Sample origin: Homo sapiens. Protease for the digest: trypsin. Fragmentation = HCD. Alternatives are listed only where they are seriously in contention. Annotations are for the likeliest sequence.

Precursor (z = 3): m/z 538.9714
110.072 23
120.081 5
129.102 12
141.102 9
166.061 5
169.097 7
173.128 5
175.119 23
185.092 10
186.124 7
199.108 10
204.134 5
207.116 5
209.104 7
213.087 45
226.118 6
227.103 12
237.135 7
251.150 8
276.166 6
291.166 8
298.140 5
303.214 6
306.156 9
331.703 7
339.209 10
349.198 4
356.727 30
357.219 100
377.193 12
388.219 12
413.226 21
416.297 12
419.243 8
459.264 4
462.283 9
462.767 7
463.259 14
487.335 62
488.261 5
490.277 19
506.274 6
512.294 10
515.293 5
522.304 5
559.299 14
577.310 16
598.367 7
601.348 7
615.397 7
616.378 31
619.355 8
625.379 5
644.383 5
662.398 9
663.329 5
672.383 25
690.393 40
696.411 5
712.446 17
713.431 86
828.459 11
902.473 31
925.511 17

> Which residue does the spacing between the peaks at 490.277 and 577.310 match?
Gap of 87.033 observed, consistent with residue mass 87.032 for serine (S).

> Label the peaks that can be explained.
175.119 -> y1, 303.214 -> y2, 416.297 -> y3, 487.335 -> y4, 616.378 -> y5, 713.431 -> y6, 357.219 -> y6(2+), 828.459 -> y7, 925.511 -> y8, 463.259 -> y8(2+), 459.264 -> y12(3+), 515.293 -> y14(3+), 169.097 -> b2, 377.193 -> b4, 490.277 -> b5, 577.310 -> b6, 690.393 -> b7, 902.473 -> b9, 696.411 -> y6-17, 559.299 -> b6-18, 672.383 -> b7-18, 141.102 -> a2, 349.198 -> a4, 462.283 -> a5, 662.398 -> a7, 185.092 -> int(PD-28), 199.108 -> int(PQ[Deamidated]-28), 209.104 -> int(AH), 213.087 -> int(PD), 227.103 -> int(PQ[Deamidated]), 251.150 -> int(HL), 298.140 -> int(PQ[Deamidated]A), 306.156 -> int(PAH), 419.243 -> int(PAHL), 506.274 -> int(PAHLS), 619.355 -> int(PAHLSL), 110.072 -> imm H

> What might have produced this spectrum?
#1 APAHLSLPDPQ[Deamidated]ALKR (prob. 99%)